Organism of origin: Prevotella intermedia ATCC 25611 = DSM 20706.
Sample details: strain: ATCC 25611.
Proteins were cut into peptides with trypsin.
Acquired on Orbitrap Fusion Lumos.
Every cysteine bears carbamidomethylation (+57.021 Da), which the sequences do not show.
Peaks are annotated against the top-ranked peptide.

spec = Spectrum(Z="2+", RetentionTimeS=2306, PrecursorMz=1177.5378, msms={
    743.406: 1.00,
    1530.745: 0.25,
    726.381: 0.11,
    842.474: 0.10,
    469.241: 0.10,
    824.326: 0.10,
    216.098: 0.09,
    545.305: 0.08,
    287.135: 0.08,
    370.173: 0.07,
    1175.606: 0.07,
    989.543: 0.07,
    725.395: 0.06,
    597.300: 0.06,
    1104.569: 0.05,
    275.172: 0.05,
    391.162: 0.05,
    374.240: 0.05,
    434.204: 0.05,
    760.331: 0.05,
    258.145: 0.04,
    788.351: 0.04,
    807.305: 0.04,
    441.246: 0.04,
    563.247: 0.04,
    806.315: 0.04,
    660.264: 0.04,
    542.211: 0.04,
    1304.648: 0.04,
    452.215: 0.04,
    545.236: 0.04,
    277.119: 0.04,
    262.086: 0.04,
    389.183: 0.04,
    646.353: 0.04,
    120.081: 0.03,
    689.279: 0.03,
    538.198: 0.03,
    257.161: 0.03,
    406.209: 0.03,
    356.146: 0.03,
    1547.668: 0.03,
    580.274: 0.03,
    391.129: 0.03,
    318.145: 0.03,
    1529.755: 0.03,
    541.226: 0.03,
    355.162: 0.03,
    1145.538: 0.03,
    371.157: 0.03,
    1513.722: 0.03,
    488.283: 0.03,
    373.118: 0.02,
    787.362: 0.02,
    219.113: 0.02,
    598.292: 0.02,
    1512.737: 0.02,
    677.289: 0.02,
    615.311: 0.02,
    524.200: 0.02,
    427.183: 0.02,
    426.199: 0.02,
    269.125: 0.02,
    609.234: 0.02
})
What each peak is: 743.406 = y7, 1530.745 = y14, 726.381 = y7-NH3, 842.474 = y8, 469.241 = internal-PTGNV, 824.326 = b8, 216.098 = b3, 545.305 = y5, 287.135 = b4, 370.173 = internal-PTGN, 1175.606 = y11, 989.543 = y9, 725.395 = y7-H2O, 597.300 = internal-PTGNVQ, 1104.569 = y10, 275.172 = y2, 391.162 = internal-FEN, 374.240 = y3, 434.204 = b5, 760.331 = b8-CH4SO, 258.145 = y2-NH3, 807.305 = b8-NH3, 563.247 = b6, 806.315 = b8-H2O, 660.264 = b7-NH3, 542.211 = internal-PQ(deam)EAD, 1304.648 = y12, 545.236 = b6-H2O, 277.119 = internal-FE, 262.086 = internal-NM(ox), 646.353 = y6, 120.081 = Imm-F, 689.279 = internal-PQ(deam)EADF, 538.198 = internal-FENM(ox), 257.161 = y2-H2O, 406.209 = a5, 356.146 = internal-PQ(deam)E, 1547.668 = b15-CH4SO, 391.129 = internal-ENM(ox), 1145.538 = prec-CH4SO^2, 1513.722 = y14-NH3, 488.283 = y4, 373.118 = internal-ENM(ox)-H2O, 219.113 = internal-AF, 1512.737 = y14-H2O, 677.289 = b7, 427.183 = internal-PQ(deam)EA, 269.125 = b4-H2O
Best hit: SGAAFENM(ox)PQ(deam)EADFVPTGNVQK
Probability correct: 0.95
Elemental formula: C101H152N26O37S
Monoisotopic mass: 2353.0532 Da
Precursor error: +3.3 ppm
Cleavages seen: 17 of 21
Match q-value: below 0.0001
Residues the ladder does not order: S1-A3, P9-Q10, Q21-K22